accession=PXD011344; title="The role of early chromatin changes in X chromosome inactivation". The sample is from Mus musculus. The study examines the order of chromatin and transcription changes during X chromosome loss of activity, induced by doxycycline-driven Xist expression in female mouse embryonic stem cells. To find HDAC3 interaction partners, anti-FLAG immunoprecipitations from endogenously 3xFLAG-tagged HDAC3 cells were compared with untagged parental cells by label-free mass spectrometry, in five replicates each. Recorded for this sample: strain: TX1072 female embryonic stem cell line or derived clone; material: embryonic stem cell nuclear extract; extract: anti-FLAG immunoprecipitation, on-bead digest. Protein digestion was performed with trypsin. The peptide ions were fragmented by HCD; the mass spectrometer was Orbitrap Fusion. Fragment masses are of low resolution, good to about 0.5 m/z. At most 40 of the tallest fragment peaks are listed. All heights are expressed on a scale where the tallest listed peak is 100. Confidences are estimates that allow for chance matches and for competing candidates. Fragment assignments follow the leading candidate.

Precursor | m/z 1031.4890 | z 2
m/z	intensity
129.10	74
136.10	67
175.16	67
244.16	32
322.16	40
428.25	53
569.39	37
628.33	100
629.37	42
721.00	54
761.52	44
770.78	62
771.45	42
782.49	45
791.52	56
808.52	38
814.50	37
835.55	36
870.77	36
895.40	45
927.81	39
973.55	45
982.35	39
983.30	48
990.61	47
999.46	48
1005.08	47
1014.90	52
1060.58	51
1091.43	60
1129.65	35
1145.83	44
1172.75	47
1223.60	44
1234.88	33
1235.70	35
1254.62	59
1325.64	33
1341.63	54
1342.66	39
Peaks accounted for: 244.16 y2 +PK, 428.25 y4 +PS, 761.52 y7 +YGI, 973.55 y9 +PD, 1060.58 y10 +S, 1223.60 y11 +Y, 814.50 y15 2+, 322.16 b3 +FAC, 129.10 y1-H2O, 136.10 Imm-Y
Rank 1: FACLSPGYYSPDYGIPSPK 0.99
Calculated monoisotopic mass: 2060.9554 Da | Mass error: +3.9 ppm | Intensity explained: 25% | Protein match: Ankyrin repeat domain-containing protein 11 (Ankrd11, E9Q4F7) | Protein positions: 1828-1846 | Species: Mus musculus | Order not shown by the fragments: F1-C3, S5-Y8, P11-D12, Y13-I15, P16-S17, P18-K19